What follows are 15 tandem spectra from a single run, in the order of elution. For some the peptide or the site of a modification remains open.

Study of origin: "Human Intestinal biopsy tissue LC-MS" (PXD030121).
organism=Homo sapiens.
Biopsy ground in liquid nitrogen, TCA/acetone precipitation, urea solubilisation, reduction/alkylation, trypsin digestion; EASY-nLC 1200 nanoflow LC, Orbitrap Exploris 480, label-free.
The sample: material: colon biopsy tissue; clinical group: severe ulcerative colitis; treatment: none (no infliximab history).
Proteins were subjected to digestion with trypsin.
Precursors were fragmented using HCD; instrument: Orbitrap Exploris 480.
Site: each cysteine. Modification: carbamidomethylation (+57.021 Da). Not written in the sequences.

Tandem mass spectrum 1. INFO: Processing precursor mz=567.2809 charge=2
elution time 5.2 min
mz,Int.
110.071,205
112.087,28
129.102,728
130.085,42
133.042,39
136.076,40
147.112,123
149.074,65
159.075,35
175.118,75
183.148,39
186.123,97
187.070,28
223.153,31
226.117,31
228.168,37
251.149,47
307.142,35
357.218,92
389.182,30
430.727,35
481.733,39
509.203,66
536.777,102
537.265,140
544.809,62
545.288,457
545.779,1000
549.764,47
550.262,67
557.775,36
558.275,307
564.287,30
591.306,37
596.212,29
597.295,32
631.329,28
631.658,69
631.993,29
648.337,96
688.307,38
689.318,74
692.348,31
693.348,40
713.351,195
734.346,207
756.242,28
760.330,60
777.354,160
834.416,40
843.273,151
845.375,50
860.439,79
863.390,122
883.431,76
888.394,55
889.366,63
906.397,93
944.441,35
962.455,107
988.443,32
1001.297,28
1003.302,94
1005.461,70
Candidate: KVEPK[Carbamyl]SCDK
Confidence in the match: 90%
Interpreted peaks: 129.102 y1-H2O+ | 558.275 precursor-H2O++ | 777.354 y6+ | 147.112 y1+ | 906.397 y7+ | 357.218 b3+ | 1005.461 y8+ | 509.203 y4+ | 889.366 y7-NH3+ | 760.330 y6-NH3+ | 888.394 y7-H2O+ | 130.085 y1-NH3+ | 133.042 imm(C(cam)) | 228.168 b2+ | 988.443 y8-NH3+ | 389.182 y6++

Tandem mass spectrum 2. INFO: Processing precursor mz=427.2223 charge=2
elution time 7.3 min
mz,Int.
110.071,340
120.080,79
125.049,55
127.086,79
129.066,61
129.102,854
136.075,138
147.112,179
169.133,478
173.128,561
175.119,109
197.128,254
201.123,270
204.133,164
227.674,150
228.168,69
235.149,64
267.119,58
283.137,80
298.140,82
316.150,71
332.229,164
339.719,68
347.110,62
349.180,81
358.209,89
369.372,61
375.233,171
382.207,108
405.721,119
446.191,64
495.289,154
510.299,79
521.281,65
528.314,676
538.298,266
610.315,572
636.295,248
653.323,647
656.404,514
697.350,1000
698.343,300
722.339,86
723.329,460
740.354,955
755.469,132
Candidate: LSDYK[Carbamyl]GK
Confidence in the match: 90%
Interpreted peaks: 740.354 y6+ | 129.102 y1-H2O+ | 653.323 y5+ | 173.128 a2+ | 723.329 y6-NH3+ | 201.123 b2+ | 538.298 y4+ | 636.295 y5-NH3+ | 147.112 y1+ | 375.233 y3+ | 204.133 y2+ | 136.075 imm(Y) | 358.209 y3-NH3+ | 722.339 y6-H2O+ | 298.140 b3-H2O+ | 316.150 b3+

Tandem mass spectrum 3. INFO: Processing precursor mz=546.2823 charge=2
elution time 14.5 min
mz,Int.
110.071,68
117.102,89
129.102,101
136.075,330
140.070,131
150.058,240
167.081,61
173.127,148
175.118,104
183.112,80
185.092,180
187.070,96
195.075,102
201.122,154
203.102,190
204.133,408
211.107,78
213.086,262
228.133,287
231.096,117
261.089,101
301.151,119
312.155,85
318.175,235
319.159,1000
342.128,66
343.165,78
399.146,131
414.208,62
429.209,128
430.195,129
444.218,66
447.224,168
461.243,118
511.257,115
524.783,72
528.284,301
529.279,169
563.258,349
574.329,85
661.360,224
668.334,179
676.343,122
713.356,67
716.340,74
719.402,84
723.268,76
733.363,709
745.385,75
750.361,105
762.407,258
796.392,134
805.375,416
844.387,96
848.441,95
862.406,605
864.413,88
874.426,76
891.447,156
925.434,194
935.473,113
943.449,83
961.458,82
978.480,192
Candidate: LSETSIK[Carbamyl]DR
Confidence in the match: 90%
Interpreted peaks: 762.407 y6+ | 661.360 y5+ | 978.480 y8+ | 891.447 y7+ | 201.122 b2+ | 173.127 a2+ | 461.243 y3+ | 175.118 y1+ | 312.155 b3-H2O+ | 574.329 y4+ | 961.458 y8-NH3+ | 183.112 b2-H2O+ | 874.426 y7-NH3+ | 745.385 y6-NH3+ | 444.218 y3-NH3+

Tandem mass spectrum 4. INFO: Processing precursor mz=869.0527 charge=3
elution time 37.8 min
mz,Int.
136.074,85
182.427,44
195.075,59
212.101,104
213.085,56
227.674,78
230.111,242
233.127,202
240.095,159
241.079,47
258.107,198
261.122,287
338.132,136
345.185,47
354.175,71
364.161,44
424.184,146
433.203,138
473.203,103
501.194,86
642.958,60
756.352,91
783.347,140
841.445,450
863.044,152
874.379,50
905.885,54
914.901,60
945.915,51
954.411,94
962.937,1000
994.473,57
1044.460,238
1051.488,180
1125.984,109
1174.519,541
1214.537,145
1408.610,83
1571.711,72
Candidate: QEPYYPQQYGHYGYNQRPPYG
Confidence in the match: 90%
Interpreted peaks: 962.937 y16++ | 1174.519 y19++ | 261.122 int. PY | 230.111 a2+ | 1044.460 y17++ | 233.127 int. PY-CO | 258.107 b2+ | 1051.488 y9+ | 240.095 b2-H2O+ | 863.044 precursor-H2O+++ | 424.184 int. PYY | 1214.537 y10+ | 783.347 y19+++ | 433.203 y4+ | 338.132 b3-NH3+ | 1125.984 y18++ | 954.411 y16-NH3++ | 501.194 b4-NH3+ | 136.074 imm(Y) | 1408.610 y12+ | 1571.711 y13+ | 354.175 int. PQQ | 994.473 y8+ | 905.885 y15-NH3++ | 241.079 b2-NH3+

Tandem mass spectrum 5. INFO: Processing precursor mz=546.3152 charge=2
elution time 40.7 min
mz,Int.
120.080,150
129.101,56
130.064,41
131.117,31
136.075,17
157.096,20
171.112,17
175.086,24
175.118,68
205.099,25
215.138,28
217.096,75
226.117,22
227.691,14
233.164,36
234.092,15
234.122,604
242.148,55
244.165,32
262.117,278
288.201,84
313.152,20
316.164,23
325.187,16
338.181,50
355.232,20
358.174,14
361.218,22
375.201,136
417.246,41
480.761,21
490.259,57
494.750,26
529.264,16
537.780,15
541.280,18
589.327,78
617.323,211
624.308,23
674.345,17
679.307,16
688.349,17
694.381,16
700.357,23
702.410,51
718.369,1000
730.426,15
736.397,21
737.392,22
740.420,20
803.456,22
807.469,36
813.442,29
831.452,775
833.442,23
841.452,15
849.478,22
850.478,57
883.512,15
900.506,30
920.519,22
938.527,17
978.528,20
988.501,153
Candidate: LQLIK[Carbamyl]DYR
Confidence in the match: 30%
Next best: LGALAASGLYR - 5%; none of these - 65%
Interpreted peaks for the first candidate: 175.118 y1+ | 850.478 y6+ | 242.148 b2+ | 338.181 y2+ | 833.442 y6-NH3+ | 624.308 y4+ | 737.392 y5+ | 480.761 y7-H2O++ | 978.528 y7+ | 355.232 b3+ | 136.075 imm(Y)

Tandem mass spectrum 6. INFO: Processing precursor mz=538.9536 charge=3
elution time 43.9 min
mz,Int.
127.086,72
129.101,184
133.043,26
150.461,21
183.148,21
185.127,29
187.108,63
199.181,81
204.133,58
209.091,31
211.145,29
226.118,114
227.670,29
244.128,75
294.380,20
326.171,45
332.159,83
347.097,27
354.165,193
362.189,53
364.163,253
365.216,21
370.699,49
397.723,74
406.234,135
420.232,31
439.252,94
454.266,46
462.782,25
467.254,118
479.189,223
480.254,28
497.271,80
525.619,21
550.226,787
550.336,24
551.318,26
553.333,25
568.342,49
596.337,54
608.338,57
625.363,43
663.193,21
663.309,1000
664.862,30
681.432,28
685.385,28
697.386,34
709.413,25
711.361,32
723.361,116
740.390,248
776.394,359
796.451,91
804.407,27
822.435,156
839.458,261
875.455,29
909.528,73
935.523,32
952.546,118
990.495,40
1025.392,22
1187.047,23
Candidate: DKPLK[Carbamyl]DVIIADCGK
Confidence in the match: 90%
Interpreted peaks: 663.309 y6+ | 550.226 y5+ | 776.394 y7+ | 839.458 b7+ | 364.163 y3+ | 740.390 b6+ | 479.189 y4+ | 129.101 y1-H2O+ | 822.435 b7-NH3+ | 952.546 b8+ | 723.361 b6-NH3+ | 226.118 b2-H2O+ | 332.159 y6++ | 497.271 int. PLK[Carbamyl]D | 244.128 b2+ | 187.108 y2-NH3+ | 204.133 y2+ | 608.338 b5-NH3+ | 596.337 int. PLK[Carbamyl]DV | 362.189 b6-NH3++ | 370.699 b6++ | 454.266 b4+ | 625.363 b5+ | 990.495 y9+ | 935.523 b8-NH3+ | 420.232 b7++ | 211.145 int. PL | 875.455 y8+ | 185.127 int. IA | 347.097 int. ADC | 133.043 imm(C(cam)) | 183.148 int. PL-CO

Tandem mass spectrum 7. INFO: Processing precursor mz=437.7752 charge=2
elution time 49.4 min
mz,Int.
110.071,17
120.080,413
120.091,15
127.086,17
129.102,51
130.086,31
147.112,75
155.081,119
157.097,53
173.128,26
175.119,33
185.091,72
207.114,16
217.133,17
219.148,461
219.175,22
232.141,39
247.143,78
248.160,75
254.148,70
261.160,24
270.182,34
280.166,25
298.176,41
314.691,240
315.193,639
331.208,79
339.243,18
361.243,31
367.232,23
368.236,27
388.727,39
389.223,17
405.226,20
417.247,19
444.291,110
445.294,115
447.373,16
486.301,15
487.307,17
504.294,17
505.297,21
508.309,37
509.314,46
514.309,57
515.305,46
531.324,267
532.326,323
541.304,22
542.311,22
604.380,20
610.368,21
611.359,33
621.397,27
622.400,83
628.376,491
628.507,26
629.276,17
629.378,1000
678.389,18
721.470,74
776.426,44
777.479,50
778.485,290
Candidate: PGVIFLTK
Confidence in the match: 90%
Interpreted peaks: 120.080 imm(F) | 155.081 b2+ | 147.112 y1+ | 248.160 y2+ | 254.148 b3+ | 514.309 b5+ | 129.102 y1-H2O+ | 777.479 y7+ | 508.309 y4+ | 361.243 y3+ | 130.086 y1-NH3+ | 621.397 y5+ | 367.232 b4+ | 604.380 y5-NH3+ | 127.086 a2+

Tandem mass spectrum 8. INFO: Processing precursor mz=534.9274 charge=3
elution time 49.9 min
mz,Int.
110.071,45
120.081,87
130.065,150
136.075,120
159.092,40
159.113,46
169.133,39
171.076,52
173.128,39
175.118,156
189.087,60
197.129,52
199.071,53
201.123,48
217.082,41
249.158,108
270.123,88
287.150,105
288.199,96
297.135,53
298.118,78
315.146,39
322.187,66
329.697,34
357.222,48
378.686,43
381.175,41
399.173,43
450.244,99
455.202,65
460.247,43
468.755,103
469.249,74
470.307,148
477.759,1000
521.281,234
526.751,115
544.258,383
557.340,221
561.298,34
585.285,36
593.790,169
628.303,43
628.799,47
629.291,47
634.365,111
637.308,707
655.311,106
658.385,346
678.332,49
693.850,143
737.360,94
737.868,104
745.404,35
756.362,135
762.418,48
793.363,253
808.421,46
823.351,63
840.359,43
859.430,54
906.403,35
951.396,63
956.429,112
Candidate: ESISVSSEQLAQFR and a sodium ion in place of a proton (+21.982 Da), position not fixed by the fragments
Confidence in the match: 90%
Interpreted peaks: 637.308 y11++ | 544.258 y9++ | 521.281 y4+ | 593.790 y10++ | 175.118 y1+ | 693.850 y12++ | 634.365 y5+ | 737.868 y13++ isotope | 450.244 y3+ | 737.360 y13++ | 120.081 imm(F) | 322.187 y2+ | 951.396 b9-H2O+ | 189.087 a2+ | 199.071 b2-H2O+ | 762.418 y6+ | 628.799 y11-NH3++ | 628.303 y11-H2O++ | 217.082 b2+ | 585.285 b6-H2O+

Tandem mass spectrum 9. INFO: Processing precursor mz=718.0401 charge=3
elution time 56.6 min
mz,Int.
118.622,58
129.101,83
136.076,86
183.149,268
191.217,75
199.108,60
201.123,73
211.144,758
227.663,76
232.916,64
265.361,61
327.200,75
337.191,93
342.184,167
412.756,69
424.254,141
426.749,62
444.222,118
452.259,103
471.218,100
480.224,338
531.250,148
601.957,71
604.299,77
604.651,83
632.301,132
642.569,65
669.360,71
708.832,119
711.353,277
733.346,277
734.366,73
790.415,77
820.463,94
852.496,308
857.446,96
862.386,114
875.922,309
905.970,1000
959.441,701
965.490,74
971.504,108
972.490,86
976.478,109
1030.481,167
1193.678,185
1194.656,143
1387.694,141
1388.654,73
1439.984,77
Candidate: PLMPPTKPFLAPETTSPGDR
Confidence in the match: 99%
Interpreted peaks: 905.970 y17++ | 211.144 b2+ | 959.441 y9+ | 480.224 y9++ | 733.346 y7+ | 183.149 a2+ | 1193.678 b11+ | 1030.481 y10+ | 342.184 b3+ | 531.250 y5+ | 1387.694 y13+ | 424.254 int. PPTK | 632.301 y6+ | 444.222 y4+ | 862.386 y8+ | 971.504 y18++ | 471.218 y9-H2O++ | 857.446 y16++ | 327.200 int. PTK | 199.108 int. PT

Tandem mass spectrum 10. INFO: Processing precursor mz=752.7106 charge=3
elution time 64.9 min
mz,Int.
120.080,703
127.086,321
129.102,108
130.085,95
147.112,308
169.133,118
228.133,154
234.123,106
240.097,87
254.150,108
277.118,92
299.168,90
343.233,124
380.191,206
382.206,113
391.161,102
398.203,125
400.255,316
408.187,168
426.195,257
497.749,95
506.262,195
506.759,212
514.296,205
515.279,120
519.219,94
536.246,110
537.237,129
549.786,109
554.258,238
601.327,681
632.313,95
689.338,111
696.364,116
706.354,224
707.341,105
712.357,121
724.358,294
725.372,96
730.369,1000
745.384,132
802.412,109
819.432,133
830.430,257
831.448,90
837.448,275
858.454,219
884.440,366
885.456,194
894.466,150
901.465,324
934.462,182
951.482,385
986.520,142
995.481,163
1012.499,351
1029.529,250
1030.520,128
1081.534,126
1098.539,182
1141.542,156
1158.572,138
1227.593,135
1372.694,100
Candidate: GDGPVQGIINFEQK[Carbamyl]ESNGPVK
Confidence in the match: 90%
Interpreted peaks: 730.369 y7+ | 120.080 imm(F) | 601.327 y6+ | 951.482 b10+ | 884.440 y8-NH3+ | 1012.499 y9-NH3+ | 901.465 y8+ | 400.255 y4+ | 147.112 y1+ | 724.358 b8+ | 837.448 b9+ | 426.195 b5+ | 1029.529 y9+ | 554.258 b6+ | 706.354 b8-H2O+ | 506.759 y9-NH3++ | 514.296 y5+ | 506.262 y9-H2O++ | 1098.539 b11+ | 934.462 b10-NH3+ | 408.187 b5-H2O+ | 1141.542 y10-NH3+ | 228.133 int. VQ | 1158.572 y10+ | 1227.593 b12+ | 819.432 b9-H2O+ | 537.237 b6-NH3+ | 1081.534 b11-NH3+ | 398.203 a5+ | 343.233 y3+ | 712.357 y7-H2O+ | 696.364 a8+ | 382.206 int. GPVQ | 536.246 b6-H2O+ | 254.150 int. GPV | 129.102 y1-H2O+ | 707.341 b8-NH3+ | 391.161 int. NFE | 130.085 y1-NH3+ | 519.219 int. NFEQ | 277.118 int. FE | 299.168 int. QGI

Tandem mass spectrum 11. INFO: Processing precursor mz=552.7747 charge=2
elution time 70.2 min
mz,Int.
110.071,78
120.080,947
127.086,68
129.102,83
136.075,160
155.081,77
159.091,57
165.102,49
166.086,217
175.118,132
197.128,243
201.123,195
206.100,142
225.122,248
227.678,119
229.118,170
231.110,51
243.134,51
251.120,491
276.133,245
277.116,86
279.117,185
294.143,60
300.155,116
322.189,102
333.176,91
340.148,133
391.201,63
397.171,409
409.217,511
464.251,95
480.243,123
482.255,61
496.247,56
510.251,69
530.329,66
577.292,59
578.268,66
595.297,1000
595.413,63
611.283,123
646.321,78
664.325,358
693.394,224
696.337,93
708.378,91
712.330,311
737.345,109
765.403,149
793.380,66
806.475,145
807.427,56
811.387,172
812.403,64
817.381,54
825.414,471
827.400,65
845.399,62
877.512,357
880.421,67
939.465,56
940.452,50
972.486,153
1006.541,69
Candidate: [Glu->pyro-Glu]-ELDGLWSFR
Confidence in the match: 75%
Next best: none of these - 25%
Interpreted peaks: 595.297 y4+ | 120.080 imm(F) | 409.217 y3+ | 397.171 b4+ | 225.122 b2+ | 197.128 a2+ | 201.123 int. LD-CO | 229.118 int. LD | 765.403 y6+ | 340.148 b3+ | 175.118 y1+ | 322.189 y2+ | 696.337 b6+ | 708.378 y5+ | 510.251 b5+ | 880.421 y7+ | 578.268 y4-NH3+ | 391.201 y3-H2O+ | 482.255 a5+ | 577.292 y4-H2O+ | 159.091 imm(W)

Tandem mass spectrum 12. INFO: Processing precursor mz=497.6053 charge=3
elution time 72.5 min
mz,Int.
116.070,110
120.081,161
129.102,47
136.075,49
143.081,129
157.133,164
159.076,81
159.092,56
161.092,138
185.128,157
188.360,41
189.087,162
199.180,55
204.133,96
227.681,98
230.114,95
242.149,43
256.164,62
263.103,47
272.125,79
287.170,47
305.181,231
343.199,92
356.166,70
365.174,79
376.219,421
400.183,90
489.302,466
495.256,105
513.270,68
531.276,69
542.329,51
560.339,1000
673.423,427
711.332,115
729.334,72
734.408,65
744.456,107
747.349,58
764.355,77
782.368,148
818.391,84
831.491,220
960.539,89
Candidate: STTGALESAIAIATGK
Confidence in the match: 99%
Interpreted peaks: 560.339 y6+ | 489.302 y5+ | 673.423 y7+ | 376.219 y4+ | 305.181 y3+ | 831.491 y9+ | 157.133 int. AL-CO | 189.087 b2+ | 185.128 int. AL | 161.092 a2+ | 744.456 y8+ | 204.133 y2+ | 230.114 int. TGA | 343.199 int. TGAL | 400.183 b5-H2O+ | 960.539 y10+ | 818.391 b9+ | 159.076 int. TG | 272.125 b3-H2O+ | 729.334 b8-H2O+ | 531.276 b6+ | 513.270 b6-H2O+ | 256.164 int. AIA | 747.349 b8+ | 542.329 y6-H2O+ | 129.102 y1-H2O+ | 287.170 y3-H2O+ | 242.149 int. GAL

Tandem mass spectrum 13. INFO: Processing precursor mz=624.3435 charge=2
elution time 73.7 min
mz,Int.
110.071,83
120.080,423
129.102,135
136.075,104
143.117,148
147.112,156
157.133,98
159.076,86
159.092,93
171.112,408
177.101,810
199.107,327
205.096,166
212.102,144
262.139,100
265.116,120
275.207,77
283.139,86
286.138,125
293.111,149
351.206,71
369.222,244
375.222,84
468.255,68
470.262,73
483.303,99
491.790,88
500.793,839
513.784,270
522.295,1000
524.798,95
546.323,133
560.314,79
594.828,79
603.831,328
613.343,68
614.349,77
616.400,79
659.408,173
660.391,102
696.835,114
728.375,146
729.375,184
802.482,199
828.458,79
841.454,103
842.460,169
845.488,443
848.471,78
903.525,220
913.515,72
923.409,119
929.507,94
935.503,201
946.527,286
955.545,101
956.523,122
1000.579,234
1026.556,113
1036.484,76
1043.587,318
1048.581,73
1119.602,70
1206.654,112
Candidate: GFPTWLK[Carbamyl]LDK
Confidence in the match: 90%
Interpreted peaks: 522.295 y8++ | 177.101 a2+ | 845.488 y6+ | 120.080 imm(F) | 171.112 int. PT-CO | 199.107 int. PT | 1043.587 y8+ | 946.527 y7+ | 513.784 y8-NH3++ | 659.408 y5+ | 205.096 b2+ | 147.112 y1+ | 129.102 y1-H2O+ | 546.323 y4+ | 1026.556 y8-NH3+ | 262.139 y2+ | 929.507 y7-NH3+ | 159.092 imm(W) | 375.222 y3+ | 828.458 y6-NH3+

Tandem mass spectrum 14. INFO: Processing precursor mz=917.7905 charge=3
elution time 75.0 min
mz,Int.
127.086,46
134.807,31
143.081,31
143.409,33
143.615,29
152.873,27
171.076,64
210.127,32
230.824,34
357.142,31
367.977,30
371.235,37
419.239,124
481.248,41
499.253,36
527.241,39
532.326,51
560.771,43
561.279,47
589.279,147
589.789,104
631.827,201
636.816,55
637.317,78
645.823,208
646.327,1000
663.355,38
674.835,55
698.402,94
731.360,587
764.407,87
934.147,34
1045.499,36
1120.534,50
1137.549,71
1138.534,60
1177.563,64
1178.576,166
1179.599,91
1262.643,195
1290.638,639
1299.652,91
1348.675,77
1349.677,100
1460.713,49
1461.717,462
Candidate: GP[Oxidation]P[Oxidation]GRPGLP[Oxidation]GADGLP[Oxidation]GPP[Oxidation]GTM[Oxidation]LMLPFR
Confidence in the match: 15%
Next best: GP[Oxidation]PGRP[Oxidation]GLP[Oxidation]GADGLP[Oxidation]GP[Oxidation]PGTM[Oxidation]LMLPFR - 10%; GPP[Oxidation]GRP[Oxidation]GLP[Oxidation]GADGLP[Oxidation]GP[Oxidation]PGTM[Oxidation]LMLPFR - 10%; none of these - 65%
Interpreted peaks for the first candidate: 646.327 y11++ | 1290.638 b14+ | 731.360 y13++ | 1461.717 y13+ | 645.823 b14++ | 1262.643 a14+ | 589.279 b13++ | 419.239 y3+ | 1349.677 y12+ isotope | 764.407 b8+ | 637.317 b14-NH3++ | 1348.675 y12+ | 171.076 b2+ | 1177.563 b13+ | 674.835 y12++ | 636.816 b14-H2O++ | 532.326 y4+ | 1120.534 b12+ | 1460.713 b16+ | 560.771 b12++ | 481.248 int. P[Oxidation]GRPG | 527.241 int. P[Oxidation]GADGL | 663.355 y5+ | 210.127 y3++ | 143.081 a2+ | 357.142 int. P[Oxidation]GAD

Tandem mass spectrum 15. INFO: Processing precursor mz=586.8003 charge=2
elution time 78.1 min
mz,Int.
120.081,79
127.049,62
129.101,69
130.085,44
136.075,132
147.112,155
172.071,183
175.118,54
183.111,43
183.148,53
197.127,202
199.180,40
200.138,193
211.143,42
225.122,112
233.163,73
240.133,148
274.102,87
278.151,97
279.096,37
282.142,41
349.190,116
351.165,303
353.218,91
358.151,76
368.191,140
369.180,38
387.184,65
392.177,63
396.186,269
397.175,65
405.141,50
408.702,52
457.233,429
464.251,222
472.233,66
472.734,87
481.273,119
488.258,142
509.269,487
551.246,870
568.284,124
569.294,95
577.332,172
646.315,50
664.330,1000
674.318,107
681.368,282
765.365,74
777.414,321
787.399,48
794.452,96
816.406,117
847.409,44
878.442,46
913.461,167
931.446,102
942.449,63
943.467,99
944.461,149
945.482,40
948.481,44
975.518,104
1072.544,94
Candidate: [Glu->pyro-Glu]-EIGNIISDAMK
Confidence in the match: 75%
Next best: none of these - 25%
Interpreted peaks: 664.330 y6+ | 551.246 y5+ | 509.269 b5+ | 777.414 y7+ | 396.186 b4+ | 197.127 a2+ | 172.071 int. GN | 147.112 y1+ | 368.191 a4+ | 481.273 a5+ | 349.190 y3+ | 225.122 b2+ | 931.446 y9-NH3+ | 278.151 y2+ | 274.102 int. SDA | 129.101 y1-H2O+ | 387.184 int. ISDA | 646.315 y6-H2O+ | 405.141 int. SDAM | 948.481 y9+ | 130.085 y1-NH3+ | 282.142 b3+